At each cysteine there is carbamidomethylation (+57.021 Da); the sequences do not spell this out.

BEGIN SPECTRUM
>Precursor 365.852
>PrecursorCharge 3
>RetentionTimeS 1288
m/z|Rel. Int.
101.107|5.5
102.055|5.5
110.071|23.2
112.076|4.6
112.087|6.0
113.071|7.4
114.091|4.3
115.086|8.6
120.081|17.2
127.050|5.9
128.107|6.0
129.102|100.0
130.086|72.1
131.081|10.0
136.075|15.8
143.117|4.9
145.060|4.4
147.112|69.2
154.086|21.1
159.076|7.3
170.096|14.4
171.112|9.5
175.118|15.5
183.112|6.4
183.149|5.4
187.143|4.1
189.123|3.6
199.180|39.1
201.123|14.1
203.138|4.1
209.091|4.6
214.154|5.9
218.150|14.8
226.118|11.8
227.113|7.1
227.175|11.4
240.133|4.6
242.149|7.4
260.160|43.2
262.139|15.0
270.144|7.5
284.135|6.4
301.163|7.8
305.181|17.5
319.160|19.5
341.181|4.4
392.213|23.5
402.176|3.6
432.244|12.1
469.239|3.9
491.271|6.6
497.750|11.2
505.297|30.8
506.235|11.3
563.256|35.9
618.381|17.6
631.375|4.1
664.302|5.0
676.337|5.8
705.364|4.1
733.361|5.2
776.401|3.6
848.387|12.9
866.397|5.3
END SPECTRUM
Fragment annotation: 147.112 y_1 +K; 262.139 y_2 +D; 319.160 y_3 +G; 432.244 y_4 +L; 469.239 y_8++; 497.750 y_9++ +G; 159.076 b_2 +TG; 664.302 b_6; 129.102 y_1-H2O; 130.086 y_1-NH3; 131.081 a_2; 301.163 internal-GSR; 506.235 internal-SRFD; 101.107 immonium K; 112.087 immonium R-NH3; 120.081 immonium F
Plausible peptides: {"TGSRFDLGDK": "99%"}
Modifications: none; Molecular formula: C46H74N14O17; Share of listed intensity explained: 41%; Bonds covered: 6 of 9; Taxon: Equus caballus; Observed mass: 1094.534 Da
Probably mixed in: ILLSSAK, charge 2, m/z 366.24; its peaks: 218.150 y_2; 227.175 b_2; 305.181 y_3; 392.213 y_4; 505.297 y_5; 618.381 y_6

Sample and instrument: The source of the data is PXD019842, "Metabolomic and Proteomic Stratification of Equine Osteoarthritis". Organism of origin: Equus caballus. Sample details: material: synovial fluid; extract: ProteoMiner depleted. Protease used: trypsin. The mass spectrometer used for acquisition was Q Exactive.